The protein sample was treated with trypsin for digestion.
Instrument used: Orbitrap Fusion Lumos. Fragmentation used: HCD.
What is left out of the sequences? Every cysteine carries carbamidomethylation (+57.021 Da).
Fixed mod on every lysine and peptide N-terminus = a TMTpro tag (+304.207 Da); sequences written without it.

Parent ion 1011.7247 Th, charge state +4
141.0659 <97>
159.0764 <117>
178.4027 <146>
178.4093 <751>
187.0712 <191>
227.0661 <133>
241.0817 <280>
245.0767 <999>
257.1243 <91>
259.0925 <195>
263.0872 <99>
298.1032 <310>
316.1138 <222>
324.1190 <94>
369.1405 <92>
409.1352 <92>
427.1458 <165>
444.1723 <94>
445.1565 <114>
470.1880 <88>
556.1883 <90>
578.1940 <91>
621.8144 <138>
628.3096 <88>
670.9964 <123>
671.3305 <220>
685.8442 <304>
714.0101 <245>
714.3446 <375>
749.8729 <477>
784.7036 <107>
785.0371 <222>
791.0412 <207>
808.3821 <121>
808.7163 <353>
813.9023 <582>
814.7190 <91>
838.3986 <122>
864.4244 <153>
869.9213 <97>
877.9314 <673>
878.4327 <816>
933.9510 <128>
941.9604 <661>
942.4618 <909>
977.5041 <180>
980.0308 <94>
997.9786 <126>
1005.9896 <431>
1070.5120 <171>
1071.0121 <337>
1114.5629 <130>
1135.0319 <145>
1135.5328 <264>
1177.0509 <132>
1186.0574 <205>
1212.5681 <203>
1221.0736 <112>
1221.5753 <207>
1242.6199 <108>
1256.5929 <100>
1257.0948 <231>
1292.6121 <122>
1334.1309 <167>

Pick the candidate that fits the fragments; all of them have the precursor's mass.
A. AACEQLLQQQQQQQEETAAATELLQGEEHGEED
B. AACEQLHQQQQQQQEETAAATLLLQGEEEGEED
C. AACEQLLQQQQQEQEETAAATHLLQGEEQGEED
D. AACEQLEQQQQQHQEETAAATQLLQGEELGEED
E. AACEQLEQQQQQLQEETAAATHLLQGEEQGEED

B
The matched b and y ions number 3 for A, 17 for B, 3 for C, 10 for D and 3 for E.

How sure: 99%
Annotated peaks:
- 245.0767: y2-H2O
- 942.4618: b13++ isotope
- 878.4327: b12++ isotope
- 877.9314: b12++
- 941.9604: b13++
- 813.9023: b11++
- 749.8729: b10++
- 1005.9896: b14++
- 1071.0121: b15++ isotope
- 298.1032: int(GEE-H2O)
- 685.8442: b9++
- 1135.5328: b16++ isotope
- 1257.0948: b19++ isotope
- 316.1138: int(GEE)
- 1221.5753: b18++ isotope
- 1212.5681: b18-NH3++
- 977.5041: b6
- 1070.5120: b15++
- 1334.1309: b21-NH3++
- 864.4244: b5
- 1135.0319: b16++
- 621.8144: b8++
- 1177.0509: b17-NH3++
- 1114.5629: b7
- 445.1565: int(GEEE)
- 1221.0736: b18++
- 1242.6199: b8
- 1256.5929: b19++
- 263.0872: y2
- 444.1723: int(QGEE)
- 578.1940: y5